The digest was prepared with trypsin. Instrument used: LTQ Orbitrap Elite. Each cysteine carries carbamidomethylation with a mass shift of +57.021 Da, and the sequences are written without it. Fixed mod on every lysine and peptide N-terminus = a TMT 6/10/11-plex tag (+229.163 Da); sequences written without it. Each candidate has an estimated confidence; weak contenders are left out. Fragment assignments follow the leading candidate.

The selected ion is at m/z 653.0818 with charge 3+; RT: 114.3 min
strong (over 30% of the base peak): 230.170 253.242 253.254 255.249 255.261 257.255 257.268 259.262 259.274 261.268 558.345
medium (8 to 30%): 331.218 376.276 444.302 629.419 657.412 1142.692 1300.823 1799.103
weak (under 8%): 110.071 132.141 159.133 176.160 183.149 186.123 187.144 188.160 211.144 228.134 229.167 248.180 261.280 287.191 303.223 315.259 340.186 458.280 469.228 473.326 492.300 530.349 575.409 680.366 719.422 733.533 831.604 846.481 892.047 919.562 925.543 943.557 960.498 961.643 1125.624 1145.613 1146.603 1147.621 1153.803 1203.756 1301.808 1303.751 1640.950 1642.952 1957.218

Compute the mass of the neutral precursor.
The expression (m/z − 1.00728) × 3 evaluates to 1956.224 Da.

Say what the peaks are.
- whole tag, 230.17
- a1, 303.22
- b1, 331.22
- y1, 376.28
- b2, 444.30
- a3, 530.35
- b3, 558.35
- a4, 629.42
- b4, 657.41
- y2, 733.53
- y4, 961.64
- b8, 1125.62
- y7, 1300.82
- precursor, 1957.22

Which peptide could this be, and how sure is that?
{"TLNVPLEEVKK": "99%"}

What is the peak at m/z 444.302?
What appears at m/z 444.302 is b2, namely the first 2 residues (TL), charge 1+.

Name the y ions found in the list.
y1, y2, y4 and y7.

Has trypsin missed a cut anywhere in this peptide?
Total missed: 1 (after K10).